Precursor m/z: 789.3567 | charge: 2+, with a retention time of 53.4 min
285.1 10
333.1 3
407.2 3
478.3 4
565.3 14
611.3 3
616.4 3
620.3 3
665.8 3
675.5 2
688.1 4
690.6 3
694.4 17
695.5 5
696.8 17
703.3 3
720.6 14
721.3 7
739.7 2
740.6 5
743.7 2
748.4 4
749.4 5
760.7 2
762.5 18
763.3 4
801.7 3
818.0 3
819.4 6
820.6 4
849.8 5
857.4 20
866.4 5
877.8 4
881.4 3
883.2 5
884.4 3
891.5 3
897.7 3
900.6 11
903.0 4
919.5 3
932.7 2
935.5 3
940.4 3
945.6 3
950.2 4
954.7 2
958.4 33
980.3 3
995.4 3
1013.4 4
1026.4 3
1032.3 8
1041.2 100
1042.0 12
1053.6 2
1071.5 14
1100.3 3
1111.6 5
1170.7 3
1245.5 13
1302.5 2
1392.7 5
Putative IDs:
1. GQFC[Propionamide]LTYESAMTR: 90%
Mods: propionamide on C4
Elemental formula: C67H104N18O22S2
Calculated monoisotopic mass: 1576.7014 Da
Cleavages seen: 10 of 12
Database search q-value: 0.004
Neutral mass: 1576.699 Da
Annotation:
| m/z | ion |
|---|---|
| 958.4 | y8+ |
| 857.4 | y7+ |
| 696.8 | y11++ |
| 694.4 | y6+ |
| 565.3 | y5+ |
| 1071.5 | y9+ |
| 1245.5 | y10+ |
| 721.3 | b6+ |
| 695.5 | y6+ M+1 |
| 866.4 | b7-H2O+ |
| 1392.7 | y11+ |
| 478.3 | y4+ |
| 1013.4 | b8+ |
| 333.1 | b3+ |
| 407.2 | y3+ |
| 620.3 | b5+ |
| 995.4 | b8-H2O+ |
| 940.4 | y8-H2O+ |
| 884.4 | b7+ |
| 703.3 | b6-H2O+ |
| 1100.3 | b9+ |
| 1302.5 | b11+ |

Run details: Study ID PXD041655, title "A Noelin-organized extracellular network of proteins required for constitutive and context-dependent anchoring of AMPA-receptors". Species in the dataset: Mus musculus and Rattus norvegicus. The sample: method: Orbitrap Elite, nanoLC-MS/MS, CID top-10, positive; genotype: Noelin-1/2/3 triple knockout; treatment: affinity purification with anti-GluA1-4 antibody mix. Protease used: trypsin. Note that fragmentation was by CID. Low-resolution MS/MS; allow 0.5 m/z on fragment masses.